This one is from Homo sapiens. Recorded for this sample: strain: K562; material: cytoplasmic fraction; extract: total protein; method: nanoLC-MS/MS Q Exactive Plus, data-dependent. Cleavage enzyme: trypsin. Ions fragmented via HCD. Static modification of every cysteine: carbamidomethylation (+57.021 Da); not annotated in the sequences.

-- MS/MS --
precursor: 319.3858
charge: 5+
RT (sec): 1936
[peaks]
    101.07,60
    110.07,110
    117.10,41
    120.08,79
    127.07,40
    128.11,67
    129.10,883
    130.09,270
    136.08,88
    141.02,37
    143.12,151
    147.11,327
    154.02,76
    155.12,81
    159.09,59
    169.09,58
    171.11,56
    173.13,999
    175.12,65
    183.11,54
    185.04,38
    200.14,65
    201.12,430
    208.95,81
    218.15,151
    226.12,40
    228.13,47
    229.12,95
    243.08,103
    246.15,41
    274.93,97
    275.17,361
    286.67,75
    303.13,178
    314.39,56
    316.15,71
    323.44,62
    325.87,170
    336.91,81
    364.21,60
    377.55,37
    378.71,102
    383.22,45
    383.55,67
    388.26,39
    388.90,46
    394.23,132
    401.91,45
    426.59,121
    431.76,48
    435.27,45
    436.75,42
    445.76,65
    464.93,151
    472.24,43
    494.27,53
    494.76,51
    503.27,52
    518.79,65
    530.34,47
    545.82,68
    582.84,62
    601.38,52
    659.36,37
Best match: SIDLKDKYKNIGAK - firm, 99%
Modified residues: none
Molecular formula: C71H121N19O22
Error: -0.5 ppm
Bonds covered: 8 of 13
Protein: 60 kDa heat shock protein, mitochondrial (HSPD1, P10809)
Position in protein: 83-96
Neutral mass: 1591.893 Da
Residues the ladder does not order: S1-I2, D6-N10
Peak annotations:
y1-H2O+	129.10
y1-NH3+	130.09
immonium Y	136.08
int(IG-CO)	143.12
y1+	147.11
int(IG)	171.11
a2+	173.13
b2-H2O+	183.11
y2-H2O+	200.14
b2+	201.12
y2+	218.15
int(NI)	228.13
int(ID)	229.12
y3+	275.17
b3+	316.15
y4+	388.26
y10+++	388.90
y11+++	426.59
y12+++	464.93
int(DLKD)	472.24
y9++	518.79
y10++	582.84